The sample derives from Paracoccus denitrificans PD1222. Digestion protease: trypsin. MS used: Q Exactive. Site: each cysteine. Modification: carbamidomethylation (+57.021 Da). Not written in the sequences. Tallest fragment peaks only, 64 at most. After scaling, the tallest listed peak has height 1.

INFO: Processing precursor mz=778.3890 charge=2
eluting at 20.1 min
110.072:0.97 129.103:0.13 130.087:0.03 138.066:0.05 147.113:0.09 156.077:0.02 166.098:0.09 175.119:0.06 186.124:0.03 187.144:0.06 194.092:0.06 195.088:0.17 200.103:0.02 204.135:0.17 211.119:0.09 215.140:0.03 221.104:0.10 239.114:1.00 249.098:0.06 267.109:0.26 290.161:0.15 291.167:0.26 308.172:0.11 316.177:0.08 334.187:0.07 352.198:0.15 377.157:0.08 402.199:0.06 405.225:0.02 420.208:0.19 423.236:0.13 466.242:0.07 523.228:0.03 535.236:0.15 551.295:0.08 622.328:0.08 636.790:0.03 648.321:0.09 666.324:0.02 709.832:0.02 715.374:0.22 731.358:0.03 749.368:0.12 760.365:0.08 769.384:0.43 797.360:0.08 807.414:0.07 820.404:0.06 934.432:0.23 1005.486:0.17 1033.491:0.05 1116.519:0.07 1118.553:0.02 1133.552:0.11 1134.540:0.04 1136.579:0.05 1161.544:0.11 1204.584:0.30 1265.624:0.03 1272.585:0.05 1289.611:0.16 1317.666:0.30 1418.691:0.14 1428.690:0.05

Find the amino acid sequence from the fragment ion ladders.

With m/z 778.3890 and charge 2+, the precursor has a neutral mass of 1554.763 Da.

y series, C-terminal end first, starting from the mass of water plus a proton (19.018):
y1 147.113: +128.095 = K
y2 204.135: +57.022 = G
y3 291.167: +87.032 = S
y4 420.208: +129.041 = E
y5 535.236: +115.028 = D
y6 648.321: +113.085 = L/I
y7 749.368: +101.047 = T
y8 820.404: +71.036 = A
y10 1005.486: +185.082 = a mass that would fit A + N, or G + Q
y11 1133.552: +128.066 = Q
y12 1204.584: +71.032 = A
y13 1317.666: +113.082 = L/I
Intact peptide (MH+) less the final y ion: 238.10 = a mass that would fit H + T

b ions read from the N-terminal end; the starting point is a proton (1.007):
b2 239.114: +238.107 = a mass that would fit H + T
b3 352.198: +113.084 = L/I
b4 423.236: +71.038 = A
b5 551.295: +128.059 = Q
b6 622.328: +71.033 = A
b8 807.414: +185.086 = a mass that would fit A + N, or G + Q
b? 1136.579: +329.165 = a stretch of undetermined residues
b? 1265.624: +129.045 = E
From the last b ion to the whole peptide (MH+, less water): 272.14 = a stretch of undetermined residues

Given the precursor mass, the b ion at 622.328 and the y ion at 820.404 break bonds that are 114.05 apart: N

Partial sequence: <gap 238.107>LAQANATLDESGK. Mass does not tell L from I, so L stands for either.

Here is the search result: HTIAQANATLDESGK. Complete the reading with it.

HT weighs 238.107, for the gap of 238.107.
Peptide mass: 1554.764 Da (calculated).

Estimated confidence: 0.99
Marked peaks:
110.072  imm H
129.103  y1-18
130.087  y1-17
147.113  y1
186.124  y2-18
187.144  TI-28 internal
200.103  AQ internal
204.135  y2
211.119  a2
215.140  TI internal
221.104  b2-18
239.114  b2
291.167  y3
334.187  b3-18
352.198  b3
402.199  y4-18
405.225  b4-18
420.208  y4
423.236  b4
535.236  y5
551.295  b5
622.328  b6
648.321  y6
731.358  y7-18
749.368  y7
769.384  precursor-18^2
807.414  b8
820.404  y8
1005.486  y10
1116.519  y11-17
1118.553  b11-18
1133.552  y11
1136.579  b11
1204.584  y12
1265.624  b12
1317.666  y13
Probably mixed in: HEQGAVHMAEGYAR [z=2] - y1 175.119, b2 267.109, y4 466.242, b5 523.228, y6 666.324, y7 797.360, y9 1033.491, y11 1161.544, y12 1289.611